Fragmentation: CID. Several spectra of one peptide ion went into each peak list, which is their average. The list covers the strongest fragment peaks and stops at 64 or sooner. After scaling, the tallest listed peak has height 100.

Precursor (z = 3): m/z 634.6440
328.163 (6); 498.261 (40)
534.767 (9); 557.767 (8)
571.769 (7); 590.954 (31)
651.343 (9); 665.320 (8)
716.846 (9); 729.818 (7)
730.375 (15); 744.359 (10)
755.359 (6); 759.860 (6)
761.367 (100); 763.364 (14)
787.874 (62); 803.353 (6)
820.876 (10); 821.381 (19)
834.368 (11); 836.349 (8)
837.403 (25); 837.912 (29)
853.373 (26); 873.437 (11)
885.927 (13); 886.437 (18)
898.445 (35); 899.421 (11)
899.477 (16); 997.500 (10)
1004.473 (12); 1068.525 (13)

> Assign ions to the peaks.
328.163 (b3); 534.767 (y10^2+); 590.954 (y17^3+); 665.320 (y12^2+); 761.367 (y7); 763.364 (b15^2+); 787.874 (y15^2+); 820.876 (b16^2+); 821.381 (b16^2+ M+1); 834.368 (b8); 837.403 (y16^2+); 837.912 (y16^2+ M+1); 885.927 (y17^2+); 886.437 (y17^2+ M+1); 997.500 (y9); 1004.473 (b10); 1068.525 (y10)

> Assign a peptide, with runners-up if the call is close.
MPVGSTNFAVHPISSDSR
Conf.: 0.99